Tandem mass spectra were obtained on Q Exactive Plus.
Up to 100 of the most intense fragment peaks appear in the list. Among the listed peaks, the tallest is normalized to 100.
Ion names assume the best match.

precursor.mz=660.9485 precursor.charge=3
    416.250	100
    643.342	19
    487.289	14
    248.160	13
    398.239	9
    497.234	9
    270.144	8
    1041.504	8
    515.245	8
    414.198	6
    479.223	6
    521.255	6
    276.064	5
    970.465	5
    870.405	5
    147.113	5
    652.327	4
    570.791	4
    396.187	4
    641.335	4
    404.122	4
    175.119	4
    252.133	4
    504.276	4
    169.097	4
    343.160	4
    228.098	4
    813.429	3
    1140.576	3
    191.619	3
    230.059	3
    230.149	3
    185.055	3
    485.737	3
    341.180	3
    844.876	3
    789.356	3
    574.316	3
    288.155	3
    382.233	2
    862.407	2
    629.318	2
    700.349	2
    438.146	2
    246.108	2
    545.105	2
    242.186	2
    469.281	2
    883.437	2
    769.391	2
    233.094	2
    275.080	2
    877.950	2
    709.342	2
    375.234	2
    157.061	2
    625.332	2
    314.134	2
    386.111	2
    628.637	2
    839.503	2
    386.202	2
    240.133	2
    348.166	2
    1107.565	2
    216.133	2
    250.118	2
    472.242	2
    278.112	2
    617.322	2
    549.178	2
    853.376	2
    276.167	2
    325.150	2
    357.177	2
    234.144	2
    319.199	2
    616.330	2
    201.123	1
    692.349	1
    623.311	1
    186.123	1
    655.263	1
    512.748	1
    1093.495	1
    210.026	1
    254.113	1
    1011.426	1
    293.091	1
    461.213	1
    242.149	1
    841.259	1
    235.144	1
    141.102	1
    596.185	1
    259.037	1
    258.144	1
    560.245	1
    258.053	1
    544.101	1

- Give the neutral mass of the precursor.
  M = (m/z − 1.00728) × 3 = 1979.824 Da.

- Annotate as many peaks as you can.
  175.119 y(1), 240.133 internal VAS-H2O, 258.053 b(2)-H2O, 258.144 internal VAS, 276.064 b(2), 276.167 y(2), 375.234 y(3), 386.111 b(3)-H2O, 404.122 b(3), 438.146 internal C[Carbamidomethyl]NY, 485.737 y(8)²⁺, 504.276 y(4), 512.748 y(9)-NH3²⁺, 521.255 y(9)²⁺, 570.791 y(10)²⁺, 641.335 y(5), 652.327 y(11)²⁺, 709.342 y(12)²⁺, 769.391 y(6), 789.356 y(13)²⁺, 841.259 b(6), 844.876 y(14)-NH3²⁺, 883.437 y(7), 970.465 y(8), 1041.504 y(9), 1140.576 y(10)

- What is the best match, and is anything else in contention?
  C[Carbamidomethyl]DQC[Carbamidomethyl]NYVASNQHEVTR
Estimated probability: 99%